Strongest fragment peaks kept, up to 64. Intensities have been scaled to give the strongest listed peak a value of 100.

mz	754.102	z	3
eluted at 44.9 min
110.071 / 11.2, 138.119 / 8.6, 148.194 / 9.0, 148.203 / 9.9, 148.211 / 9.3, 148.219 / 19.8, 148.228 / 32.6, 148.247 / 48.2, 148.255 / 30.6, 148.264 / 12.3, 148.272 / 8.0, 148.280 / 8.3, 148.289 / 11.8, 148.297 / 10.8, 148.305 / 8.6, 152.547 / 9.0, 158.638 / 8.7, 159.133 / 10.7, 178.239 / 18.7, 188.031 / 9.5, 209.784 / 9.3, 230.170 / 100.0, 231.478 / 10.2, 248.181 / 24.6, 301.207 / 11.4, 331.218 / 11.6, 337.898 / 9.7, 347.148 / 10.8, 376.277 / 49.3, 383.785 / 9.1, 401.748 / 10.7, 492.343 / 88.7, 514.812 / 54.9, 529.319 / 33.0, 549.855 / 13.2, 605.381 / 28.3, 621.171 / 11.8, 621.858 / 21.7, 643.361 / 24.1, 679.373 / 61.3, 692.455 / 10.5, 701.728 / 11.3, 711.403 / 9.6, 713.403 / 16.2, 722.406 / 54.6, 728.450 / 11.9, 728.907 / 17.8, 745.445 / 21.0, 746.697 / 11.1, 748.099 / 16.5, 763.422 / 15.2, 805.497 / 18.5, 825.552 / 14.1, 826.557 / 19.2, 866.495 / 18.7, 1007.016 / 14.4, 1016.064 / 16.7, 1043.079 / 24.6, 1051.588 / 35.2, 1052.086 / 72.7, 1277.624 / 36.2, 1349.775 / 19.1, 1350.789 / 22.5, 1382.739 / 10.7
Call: [+229.1629]-AIDNINYEDHK[+229.1629]LK[+229.1629]
Certainty: confident
Mods: a TMT 6/10/11-plex tag on the N-terminus, a TMT 6/10/11-plex tag on K11 and a TMT 6/10/11-plex tag on K13
Calculated monoisotopic mass: 2259.2832 Da
Matched intensity: 29%
Protein's organism: Felis catus
Precursor neutral mass: 2259.284 Da
Identified fragments:
230.170: whole tag
492.343: y4(2+)
376.277: y1
1277.624: b9
529.319: b3
643.361: b4
866.495: y10(2+)
748.099: precursor-H2O(3+)
549.855: y5(2+)
301.207: b1
110.071: Imm-H

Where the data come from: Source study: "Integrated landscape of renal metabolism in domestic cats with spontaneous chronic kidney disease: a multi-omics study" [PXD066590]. Species sampled: Felis catus. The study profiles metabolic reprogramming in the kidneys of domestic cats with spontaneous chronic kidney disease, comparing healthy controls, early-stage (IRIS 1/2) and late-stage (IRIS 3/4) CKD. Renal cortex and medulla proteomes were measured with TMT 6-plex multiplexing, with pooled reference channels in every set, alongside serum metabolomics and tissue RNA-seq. Experimental condition: material: kidney medulla. Proteins were proteolysed with trypsin. Instrument of acquisition: Orbitrap Fusion Lumos.